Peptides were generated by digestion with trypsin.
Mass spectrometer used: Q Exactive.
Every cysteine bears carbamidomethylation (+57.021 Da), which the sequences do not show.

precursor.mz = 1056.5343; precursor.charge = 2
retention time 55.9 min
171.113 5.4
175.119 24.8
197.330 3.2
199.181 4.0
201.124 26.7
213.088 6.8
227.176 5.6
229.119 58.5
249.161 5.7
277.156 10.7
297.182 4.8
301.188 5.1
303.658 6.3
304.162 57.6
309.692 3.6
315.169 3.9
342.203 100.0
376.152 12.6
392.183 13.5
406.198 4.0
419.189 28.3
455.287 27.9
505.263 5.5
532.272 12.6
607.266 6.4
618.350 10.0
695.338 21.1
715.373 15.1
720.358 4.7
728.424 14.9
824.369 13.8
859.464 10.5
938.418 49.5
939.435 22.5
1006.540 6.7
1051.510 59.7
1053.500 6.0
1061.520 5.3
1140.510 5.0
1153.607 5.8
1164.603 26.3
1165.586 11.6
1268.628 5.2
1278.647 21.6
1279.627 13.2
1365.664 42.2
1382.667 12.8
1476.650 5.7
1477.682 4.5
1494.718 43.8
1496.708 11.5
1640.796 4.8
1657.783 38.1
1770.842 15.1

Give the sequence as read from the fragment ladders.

The neutral mass of the precursor (m/z 1056.5343, 2+) is 2111.054 Da.

The y series is read from the C-terminus and starts from water plus a proton (19.018):
y1 175.119: +156.101 = R
y2 304.162: +129.043 = E
y3 419.189: +115.027 = D
y4 532.272: +113.083 = L/I
y5 695.338: +163.066 = Y
y6 824.369: +129.031 = E
y7 938.418: +114.049 = N
y8 1051.510: +113.092 = L/I
y9 1164.603: +113.093 = L/I
y10 1278.647: +114.044 = N
y11 1365.664: +87.017 = S
y12 1494.718: +129.054 = E
y13 1657.783: +163.065 = Y
MH+ - last y ion: 454.28 = residues not identified by this step

b series, read from the N-terminus, beginning at a proton (1.007):
b2 229.119: +228.112 = possibly D + L/I, or E + V, or M + P (order not shown)
b3 342.203: +113.084 = L/I
b4 455.287: +113.084 = L/I
b5 618.350: +163.063 = Y

Putting the steps together: <228.112>LLYESNLLNEYLDER. This is not a full sequence. Read L as L or I.

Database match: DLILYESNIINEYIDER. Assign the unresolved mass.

228.112 Da is DL, whose residues add up to 228.111.
Peptide mass: 2111.042 Da (calculated).

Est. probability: 99%
Labelled peaks:
ion	m/z
y1	175.12
int LI-CO	199.18
a2	201.12
int LI	227.18
b2	229.12
int LY-CO	249.16
int LY	277.16
y2	304.16
int SNI	315.17
b3	342.20
int YID	392.18
int LYE	406.20
y3	419.19
b4	455.29
y4	532.27
b5	618.35
y5	695.34
y6	824.37
y7	938.42
y8	1051.51
y9	1164.60
y10	1278.65
y11	1365.66
y12-NH3	1477.68
y12	1494.72
y13	1657.78
y14	1770.84